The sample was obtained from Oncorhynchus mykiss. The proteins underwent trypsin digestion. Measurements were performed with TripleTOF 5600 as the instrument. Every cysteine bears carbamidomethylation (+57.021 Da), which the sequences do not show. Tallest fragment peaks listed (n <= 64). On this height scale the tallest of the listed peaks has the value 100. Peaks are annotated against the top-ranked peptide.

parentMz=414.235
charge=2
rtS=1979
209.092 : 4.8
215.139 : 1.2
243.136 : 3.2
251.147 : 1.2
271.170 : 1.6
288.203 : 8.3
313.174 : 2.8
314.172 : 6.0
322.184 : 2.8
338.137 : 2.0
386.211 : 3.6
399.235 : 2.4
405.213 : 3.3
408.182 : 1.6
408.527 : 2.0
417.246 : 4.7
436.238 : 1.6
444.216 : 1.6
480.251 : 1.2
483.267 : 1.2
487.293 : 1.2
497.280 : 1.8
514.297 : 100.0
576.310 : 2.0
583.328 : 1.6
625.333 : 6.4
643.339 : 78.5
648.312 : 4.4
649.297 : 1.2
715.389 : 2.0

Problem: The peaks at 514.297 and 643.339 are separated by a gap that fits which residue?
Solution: Between the peaks lies a gap of 129.042, matching glutamate (E), for which the residue mass is 129.043.

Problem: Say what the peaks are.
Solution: y2 288.203 | y3 417.246 | y4 514.297 | y5 643.339 | b3 314.172 | y3-H2O 399.235 | y4-NH3 497.280 | y5-H2O 625.333 | y5-H2O^2 313.174 | internal-IE-CO 215.139 | internal-IE 243.136

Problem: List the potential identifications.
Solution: AIEPELR - very high, 99%

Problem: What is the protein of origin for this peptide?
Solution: Glucose-6-phosphate isomerase (gpia, A0A8C7PFP7), residues 548 to 554.

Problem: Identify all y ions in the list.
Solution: y2, y3, y4 and y5.

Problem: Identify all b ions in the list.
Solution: b3.

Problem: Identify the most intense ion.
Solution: The ion at m/z 514.297 is y4, corresponding to the last 4 residues (PELR), charge 1+.